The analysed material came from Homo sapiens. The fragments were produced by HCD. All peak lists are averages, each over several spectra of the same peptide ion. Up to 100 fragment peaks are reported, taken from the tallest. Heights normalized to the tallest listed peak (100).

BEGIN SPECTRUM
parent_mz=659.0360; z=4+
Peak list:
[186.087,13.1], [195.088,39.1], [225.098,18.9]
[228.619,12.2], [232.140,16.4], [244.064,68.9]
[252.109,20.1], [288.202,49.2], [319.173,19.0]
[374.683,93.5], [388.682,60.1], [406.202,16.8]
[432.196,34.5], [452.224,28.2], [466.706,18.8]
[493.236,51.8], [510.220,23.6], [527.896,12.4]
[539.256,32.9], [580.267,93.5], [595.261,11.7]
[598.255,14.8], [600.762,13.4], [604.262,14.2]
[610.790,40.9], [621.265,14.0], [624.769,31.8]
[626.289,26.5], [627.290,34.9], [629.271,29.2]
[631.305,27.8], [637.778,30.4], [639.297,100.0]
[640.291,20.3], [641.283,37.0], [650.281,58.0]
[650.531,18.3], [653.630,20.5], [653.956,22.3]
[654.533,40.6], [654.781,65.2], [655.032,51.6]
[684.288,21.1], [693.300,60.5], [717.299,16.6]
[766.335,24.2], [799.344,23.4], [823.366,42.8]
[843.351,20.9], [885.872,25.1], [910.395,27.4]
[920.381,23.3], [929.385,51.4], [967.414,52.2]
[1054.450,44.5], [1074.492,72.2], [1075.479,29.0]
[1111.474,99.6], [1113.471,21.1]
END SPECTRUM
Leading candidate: RHGSGSGHSSSYGQHGSGSGWSSSSGR (99%)
PTMs: none | Calculated mass: 2632.1148 Da | Share of listed intensity explained: 60% | Backbone bonds with an ion: 17 of 26 | Protein match: Hornerin (HRNR, Q86YZ3) | Species: Homo sapiens | Order not fixed by the main ion series: R1-G7, S10-Y12, G26-R27
Marked peaks:
639.297	b7
1111.474	y12
580.267	y6
654.781	parent-17(4+)
693.300	b14(2+)
388.682	b8(2+)
967.414	y10
493.236	y5
655.032	parent-17(4+) isotope
929.385	y19(2+)
1054.450	y11
823.366	y8
654.533	parent-18(4+)
195.088	y4-17(2+)
432.196	b9(2+)
624.769	y13(2+)
629.271	b13(2+)
910.395	y9
885.872	y18(2+)
766.335	y7
510.220	b11-18(2+)
920.381	y19-18(2+)
684.288	b14-18(2+)
640.291	b7 isotope
319.173	y3
225.098	internal HS
466.706	b10-18(2+)
406.202	y4
717.299	y15(2+)
232.140	y2
604.262	b19(3+)
600.762	b12(2+)
186.087	internal GQ